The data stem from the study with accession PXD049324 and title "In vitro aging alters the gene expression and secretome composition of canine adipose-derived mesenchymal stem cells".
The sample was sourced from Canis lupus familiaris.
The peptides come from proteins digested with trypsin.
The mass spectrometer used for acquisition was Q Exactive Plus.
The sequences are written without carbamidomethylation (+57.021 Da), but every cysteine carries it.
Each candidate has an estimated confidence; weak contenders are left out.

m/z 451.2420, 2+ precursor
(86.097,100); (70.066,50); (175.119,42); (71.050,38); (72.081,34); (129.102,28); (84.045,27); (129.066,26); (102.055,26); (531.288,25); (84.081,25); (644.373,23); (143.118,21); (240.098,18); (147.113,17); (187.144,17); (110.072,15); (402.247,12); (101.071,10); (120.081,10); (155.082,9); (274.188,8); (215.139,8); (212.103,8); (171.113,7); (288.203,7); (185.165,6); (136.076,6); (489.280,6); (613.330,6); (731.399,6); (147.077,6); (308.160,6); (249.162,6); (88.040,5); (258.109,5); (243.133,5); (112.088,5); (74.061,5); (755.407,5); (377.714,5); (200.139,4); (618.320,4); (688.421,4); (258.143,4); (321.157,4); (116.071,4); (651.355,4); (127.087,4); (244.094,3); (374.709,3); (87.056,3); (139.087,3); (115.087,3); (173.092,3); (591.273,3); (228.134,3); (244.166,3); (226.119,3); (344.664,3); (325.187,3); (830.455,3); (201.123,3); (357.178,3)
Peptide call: QELENIR (favoured, 70%) or EQIQEVR (outside chance, 25%)
Observed mass: 900.469 Da
Annotated peaks under the best match: 86.10 -> immonium L/I, 175.12 -> y1, 84.05 -> immonium E-H2O, 102.06 -> immonium E, 531.29 -> y4, 644.37 -> y5, 240.10 -> b2-H2O, 402.25 -> y3, 101.07 -> a1, 288.20 -> y2, 258.11 -> b2, 112.09 -> immonium R-NH3, 755.41 -> y6-H2O, 87.06 -> immonium N, 357.18 -> LEN internal